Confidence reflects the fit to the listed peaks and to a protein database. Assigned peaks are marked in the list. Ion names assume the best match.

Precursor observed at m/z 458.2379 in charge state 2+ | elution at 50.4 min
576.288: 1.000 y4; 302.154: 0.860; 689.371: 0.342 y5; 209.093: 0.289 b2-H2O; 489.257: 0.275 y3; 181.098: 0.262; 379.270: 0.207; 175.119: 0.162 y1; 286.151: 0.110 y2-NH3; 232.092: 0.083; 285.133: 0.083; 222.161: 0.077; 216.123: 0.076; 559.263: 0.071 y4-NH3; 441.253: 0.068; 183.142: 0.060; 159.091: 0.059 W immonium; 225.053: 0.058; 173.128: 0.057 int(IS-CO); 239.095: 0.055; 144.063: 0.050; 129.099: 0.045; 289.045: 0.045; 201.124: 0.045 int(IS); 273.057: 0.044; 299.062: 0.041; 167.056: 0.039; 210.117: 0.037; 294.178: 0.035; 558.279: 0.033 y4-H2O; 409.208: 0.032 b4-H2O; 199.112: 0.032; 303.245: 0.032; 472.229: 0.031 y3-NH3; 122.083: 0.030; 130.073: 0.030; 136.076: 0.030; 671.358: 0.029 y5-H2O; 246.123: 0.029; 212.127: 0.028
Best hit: EPISWQR, 0.98
Molecular formula: C41H62N12O12; Theoretical neutral mass: 914.4610 Da; Explained intensity: 51%; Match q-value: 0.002; Protein: KOW domain-containing protein (GSPATT00023145001, A0E3V5); Position in protein: 235-241; Protein's organism: Paramecium tetraurelia; Precursor neutral mass: 914.461 Da; Stretches of unproven order: E1-P2, W5-Q6

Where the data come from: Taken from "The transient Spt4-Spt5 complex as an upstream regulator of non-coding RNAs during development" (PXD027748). The sample originates from Paramecium tetraurelia. Experimental condition: material: whole-cell extract; time: beginning of sexual cycle (meiosis); medium: WGP medium, then starved; extract: anti-FLAG immunoprecipitate. The enzyme used for digestion was trypsin. Instrument | Q Exactive.